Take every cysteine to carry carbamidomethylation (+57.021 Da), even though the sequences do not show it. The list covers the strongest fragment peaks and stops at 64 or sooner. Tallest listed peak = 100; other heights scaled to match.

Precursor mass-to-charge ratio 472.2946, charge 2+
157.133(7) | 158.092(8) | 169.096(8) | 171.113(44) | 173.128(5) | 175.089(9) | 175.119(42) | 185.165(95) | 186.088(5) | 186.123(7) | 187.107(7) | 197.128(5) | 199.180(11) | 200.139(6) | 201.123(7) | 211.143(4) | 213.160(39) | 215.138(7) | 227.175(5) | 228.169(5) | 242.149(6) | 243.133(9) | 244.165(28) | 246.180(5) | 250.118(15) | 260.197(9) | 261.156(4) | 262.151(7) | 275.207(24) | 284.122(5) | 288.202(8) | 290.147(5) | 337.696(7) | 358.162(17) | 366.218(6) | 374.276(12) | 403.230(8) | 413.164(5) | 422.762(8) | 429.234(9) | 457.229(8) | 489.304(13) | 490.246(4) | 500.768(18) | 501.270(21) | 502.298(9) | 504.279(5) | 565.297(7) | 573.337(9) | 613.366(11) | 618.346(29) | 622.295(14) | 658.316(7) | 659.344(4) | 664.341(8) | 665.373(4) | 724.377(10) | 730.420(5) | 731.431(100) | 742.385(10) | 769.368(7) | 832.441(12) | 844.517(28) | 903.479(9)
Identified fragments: {"a2": 185.165, "internal LL-CO": 199.180, "b2": 213.160, "internal LE-CO": 215.138, "internal LL": 227.175, "internal VK": 228.169, "internal LE": 243.133, "y2": 275.207, "internal LED": 358.162, "y6^2": 366.218, "y3": 374.276, "y7^2": 422.762, "internal LEDV": 457.229, "y4": 489.304, "y5": 618.346, "y6": 731.431, "y7": 844.517}
Leading candidate: VLLEDVKK
P(correct): 99%
Also possible: none
PTMs: none | Calculated mass: 942.5750 Da | Backbone bonds with an ion: 6 of 7 | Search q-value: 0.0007 | Stretches of unproven order: none

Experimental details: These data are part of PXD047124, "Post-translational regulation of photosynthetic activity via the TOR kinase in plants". organism=Nicotiana benthamiana. Proteolysis was carried out with trypsin. Instrument: Q Exactive, HCD.